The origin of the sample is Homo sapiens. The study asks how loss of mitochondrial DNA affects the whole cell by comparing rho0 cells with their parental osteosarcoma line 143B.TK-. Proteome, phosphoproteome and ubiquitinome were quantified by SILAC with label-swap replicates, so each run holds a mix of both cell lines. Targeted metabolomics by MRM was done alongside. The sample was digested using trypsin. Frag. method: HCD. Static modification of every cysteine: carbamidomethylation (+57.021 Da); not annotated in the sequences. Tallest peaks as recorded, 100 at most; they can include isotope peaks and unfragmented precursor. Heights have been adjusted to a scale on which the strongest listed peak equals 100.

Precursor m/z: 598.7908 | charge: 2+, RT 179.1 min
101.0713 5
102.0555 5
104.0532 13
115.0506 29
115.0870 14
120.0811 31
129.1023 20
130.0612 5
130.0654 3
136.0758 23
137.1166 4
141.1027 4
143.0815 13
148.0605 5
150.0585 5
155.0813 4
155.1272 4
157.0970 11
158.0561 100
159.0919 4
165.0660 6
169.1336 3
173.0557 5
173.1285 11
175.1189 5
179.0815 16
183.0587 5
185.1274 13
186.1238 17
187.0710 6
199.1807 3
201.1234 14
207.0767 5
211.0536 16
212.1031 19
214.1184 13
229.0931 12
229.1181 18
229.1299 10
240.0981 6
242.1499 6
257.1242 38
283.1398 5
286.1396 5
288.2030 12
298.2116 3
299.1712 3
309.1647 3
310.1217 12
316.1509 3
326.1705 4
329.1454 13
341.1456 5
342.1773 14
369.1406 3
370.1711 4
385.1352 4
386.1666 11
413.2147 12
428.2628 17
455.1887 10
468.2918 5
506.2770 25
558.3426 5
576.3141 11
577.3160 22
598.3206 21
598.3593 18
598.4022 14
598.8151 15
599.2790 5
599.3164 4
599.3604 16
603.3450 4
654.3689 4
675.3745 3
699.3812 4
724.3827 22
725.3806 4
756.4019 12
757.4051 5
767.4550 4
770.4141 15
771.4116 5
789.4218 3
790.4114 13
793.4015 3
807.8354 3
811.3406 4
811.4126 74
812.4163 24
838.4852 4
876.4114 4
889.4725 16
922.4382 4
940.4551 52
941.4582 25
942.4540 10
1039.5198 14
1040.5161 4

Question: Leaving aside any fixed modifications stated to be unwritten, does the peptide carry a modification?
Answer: Yes. Mods: carbamylation on the N-terminus.

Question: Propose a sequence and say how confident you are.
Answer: (carb)-NVESFASMLR
ID confidence: 0.99
Close rivals: n/a

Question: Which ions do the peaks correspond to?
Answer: y1 175.1189 | y2 288.2030 | y4 506.2770 | y5 577.3160 | y6 724.3827 | y7 811.4126 | y8 940.4551 | y9 1039.5198 | b1 158.0561 | b2 257.1242 | b3 386.1666 | y7-H2O 793.4015 | y8-H2O 922.4382 | b2-NH3 240.0981 | b3-NH3 369.1406 | b4-H2O 455.1887 | a1 130.0612 | a2 229.1299 | VE-CO internal 201.1234 | VE internal 229.1181 | VES internal 316.1509 | imm E 102.0555 | imm M 104.0532 | imm F 120.0811 | y6 isotope 725.3806 | y7 isotope 812.4163 | y8 isotope 941.4582 | y8 2nd isotope 942.4540 | y9 isotope 1040.5161

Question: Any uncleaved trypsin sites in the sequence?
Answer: It has none.